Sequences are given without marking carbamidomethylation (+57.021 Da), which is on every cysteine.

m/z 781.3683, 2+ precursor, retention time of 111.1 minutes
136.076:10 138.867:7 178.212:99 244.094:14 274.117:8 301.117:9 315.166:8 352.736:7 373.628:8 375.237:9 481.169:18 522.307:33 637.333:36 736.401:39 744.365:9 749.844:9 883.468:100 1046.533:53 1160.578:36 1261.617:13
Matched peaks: y3 = 375.237, y4 = 522.307, y5 = 637.333, y6 = 736.401, y7 = 883.468, y8 = 1046.533, y9 = 1160.578, y10 = 1261.617, b3 = 244.094, b4 = 301.117, imm Y = 136.076
Best candidate: GGEGTNYFVDFSVR(+14.02)
Conf.: 0.85
Modifications: methylation on R14
Formula: C70H100N18O23
Calculated mass: 1560.7209 Da
Precursor mass error: +0.8 ppm
Intensity explained: 67%
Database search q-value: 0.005
Protein match: Histidine-rich glycoprotein (EGK_11809, G7MJ28)
Protein positions: 188-201
Species: Macaca mulatta
Neutral mass: 1560.722 Da
Residues whose order the peaks leave open: G1-E3, S12-R14

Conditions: The sample was taken from Macaca mulatta. Experimental condition: material: depleted plasma; health: cortical injury of primary motor cortex; time: 14 days after injury (before second infusion). Enzymatic digestion was performed using trypsin. The mass spectrometer used was Orbitrap Fusion Lumos, with HCD as the fragmentation method.